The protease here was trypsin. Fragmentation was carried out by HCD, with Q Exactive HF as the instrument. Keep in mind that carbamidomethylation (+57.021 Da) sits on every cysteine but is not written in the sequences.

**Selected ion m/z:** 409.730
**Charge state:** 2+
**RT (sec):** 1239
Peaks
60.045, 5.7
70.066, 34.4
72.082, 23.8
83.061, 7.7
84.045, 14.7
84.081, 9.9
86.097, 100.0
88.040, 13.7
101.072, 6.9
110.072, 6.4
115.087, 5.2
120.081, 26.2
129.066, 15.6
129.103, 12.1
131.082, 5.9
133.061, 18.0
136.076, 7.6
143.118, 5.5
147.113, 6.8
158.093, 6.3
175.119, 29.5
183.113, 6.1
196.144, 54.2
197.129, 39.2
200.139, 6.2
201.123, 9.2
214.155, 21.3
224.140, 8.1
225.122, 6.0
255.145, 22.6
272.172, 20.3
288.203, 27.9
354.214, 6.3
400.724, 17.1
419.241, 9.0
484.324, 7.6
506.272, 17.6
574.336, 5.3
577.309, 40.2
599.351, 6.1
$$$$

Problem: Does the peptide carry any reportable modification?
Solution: No, nothing to report.

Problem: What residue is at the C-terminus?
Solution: The residue is arginine (R).

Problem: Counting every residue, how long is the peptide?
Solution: 7 residues.

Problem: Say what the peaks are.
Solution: {"y1 +R": 175.119, "y2 +P": 272.172, "y3 +F": 419.241, "y4 +S": 506.272, "y5 +A": 577.309, "y1-NH3": 158.093, "y2-NH3": 255.145, "b2-H2O": 224.140, "b2-NH3": 225.122, "a1": 101.072, "a2": 214.155, "precursor-H2O^2": 400.724, "imm. S": 60.045, "imm. P": 70.066, "imm. Q-NH3": 84.045, "imm. L/I": 86.097, "imm. F": 120.081}

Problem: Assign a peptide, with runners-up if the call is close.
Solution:
* QIASFPR (confidence 0.99)